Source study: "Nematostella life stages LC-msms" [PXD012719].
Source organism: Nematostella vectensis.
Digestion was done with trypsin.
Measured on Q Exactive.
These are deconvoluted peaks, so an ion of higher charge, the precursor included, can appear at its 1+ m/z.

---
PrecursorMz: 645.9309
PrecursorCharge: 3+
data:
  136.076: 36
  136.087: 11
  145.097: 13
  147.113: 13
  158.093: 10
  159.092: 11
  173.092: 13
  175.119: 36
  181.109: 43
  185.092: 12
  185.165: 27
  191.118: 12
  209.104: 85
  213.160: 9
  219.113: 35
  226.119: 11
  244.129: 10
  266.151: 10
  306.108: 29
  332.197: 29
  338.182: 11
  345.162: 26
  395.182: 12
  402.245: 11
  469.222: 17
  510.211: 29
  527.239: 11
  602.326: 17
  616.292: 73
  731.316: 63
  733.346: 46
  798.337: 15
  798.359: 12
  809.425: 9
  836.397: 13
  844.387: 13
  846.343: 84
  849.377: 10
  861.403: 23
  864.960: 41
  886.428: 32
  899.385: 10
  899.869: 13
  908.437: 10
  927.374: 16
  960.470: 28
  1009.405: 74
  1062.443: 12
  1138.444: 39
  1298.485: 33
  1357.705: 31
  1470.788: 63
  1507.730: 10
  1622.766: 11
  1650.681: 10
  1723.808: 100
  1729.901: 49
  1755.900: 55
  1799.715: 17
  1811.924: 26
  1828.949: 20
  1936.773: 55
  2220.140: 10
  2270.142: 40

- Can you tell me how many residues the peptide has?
  The peptide has 14 residues.

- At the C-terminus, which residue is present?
  That is arginine (R).

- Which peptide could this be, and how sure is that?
  1) HAWDKC[Carbamidomethyl]EYDDFMYR, 99%

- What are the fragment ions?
  209.104,b2
846.343,y6
1009.405,y7
616.292,y4
731.316,y5
181.109,a2
1138.444,y8
175.119,y1
136.076,imm Y
1298.485,y9
510.211,b4
469.222,y3
927.374,b7
798.337,b6
899.869,y13²⁺
395.182,b3
338.182,y2
159.092,imm W
158.093,y1-NH3
899.385,a7